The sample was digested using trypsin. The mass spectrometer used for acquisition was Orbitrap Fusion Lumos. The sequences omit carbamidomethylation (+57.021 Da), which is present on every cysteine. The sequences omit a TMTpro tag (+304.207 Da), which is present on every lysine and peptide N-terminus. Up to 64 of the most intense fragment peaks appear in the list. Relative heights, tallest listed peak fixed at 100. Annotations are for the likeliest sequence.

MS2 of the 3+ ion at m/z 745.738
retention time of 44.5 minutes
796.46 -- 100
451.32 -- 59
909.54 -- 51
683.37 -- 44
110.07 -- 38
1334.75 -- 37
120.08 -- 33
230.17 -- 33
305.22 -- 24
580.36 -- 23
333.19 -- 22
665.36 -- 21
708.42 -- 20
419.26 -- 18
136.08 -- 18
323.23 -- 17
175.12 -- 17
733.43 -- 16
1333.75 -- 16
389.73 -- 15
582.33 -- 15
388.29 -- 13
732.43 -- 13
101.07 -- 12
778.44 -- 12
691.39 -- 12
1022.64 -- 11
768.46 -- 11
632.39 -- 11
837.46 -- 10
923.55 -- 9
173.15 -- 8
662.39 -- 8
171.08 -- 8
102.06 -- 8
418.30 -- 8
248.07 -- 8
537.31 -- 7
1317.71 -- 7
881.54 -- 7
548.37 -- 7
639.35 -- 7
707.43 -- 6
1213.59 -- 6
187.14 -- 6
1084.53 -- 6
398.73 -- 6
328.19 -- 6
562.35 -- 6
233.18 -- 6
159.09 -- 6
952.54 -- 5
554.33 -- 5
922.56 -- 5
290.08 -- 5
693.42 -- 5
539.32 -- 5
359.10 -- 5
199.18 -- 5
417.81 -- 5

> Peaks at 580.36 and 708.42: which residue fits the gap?
The separation is 128.06, consistent with glutamine (Q) at residue mass 128.06.

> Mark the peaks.
451.32 [y(1)], 580.36 [y(2)], 708.42 [y(3)], 837.46 [y(4)], 1084.53 [y(6)], 1213.59 [y(7)], 419.26 [b(1)], 582.33 [b(2)], 683.37 [b(3)], 796.46 [b(4)], 909.54 [b(5)], 1022.64 [b(6)], 562.35 [y(2)-H2O], 691.39 [y(3)-NH3], 665.36 [b(3)-H2O], 778.44 [b(4)-H2O], 554.33 [a(2)], 768.46 [a(4)], 248.07 [internal-SC], 290.08 [internal-CE], 101.07 [immonium Q], 102.06 [immonium E], 136.08 [immonium Y], 305.22 [whole tag]

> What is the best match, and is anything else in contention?
NYTLLLESCEQEK
Confidence in the match: high, 99%

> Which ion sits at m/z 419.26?
The peak at m/z 419.26 is assigned to b(1), which represents the first residue (N), charge 1+.